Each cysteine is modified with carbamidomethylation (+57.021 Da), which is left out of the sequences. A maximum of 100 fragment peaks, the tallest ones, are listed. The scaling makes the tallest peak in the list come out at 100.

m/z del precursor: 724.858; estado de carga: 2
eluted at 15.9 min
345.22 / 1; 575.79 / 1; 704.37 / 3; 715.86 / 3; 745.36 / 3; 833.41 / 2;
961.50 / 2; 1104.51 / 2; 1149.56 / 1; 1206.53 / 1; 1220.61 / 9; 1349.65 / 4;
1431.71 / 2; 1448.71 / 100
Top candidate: VEAGMKEPFDTPK, high, 99%
Modified residues: none | Calculated monoisotopic mass: 1447.7017 Da | Intensity explained: 97% | Bonds covered: 7 of 12 | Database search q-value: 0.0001
Fragment annotation:
y3	345.22
y6	704.37
precursor-H2O 2+	715.86
b7	745.36
y7	833.41
y8	961.50
b10	1104.51
y10	1149.56
y11	1220.61
y12	1349.65
precursor	1448.71

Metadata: The biological material was derived from Phytophthora nicotianae. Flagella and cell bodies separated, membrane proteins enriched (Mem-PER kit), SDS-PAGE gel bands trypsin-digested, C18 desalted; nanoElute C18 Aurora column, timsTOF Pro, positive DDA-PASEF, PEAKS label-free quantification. Experimental condition: material: zoospore flagella membrane fraction; time: zoospore stage; medium: V8 liquid medium, then 2% water agar for 7 days, zoospores released in water; extract: membrane-enriched (Mem-PER), SDS-PAGE gel band in-gel tryptic digest. Protease used: trypsin. The data come from timsTOF Pro.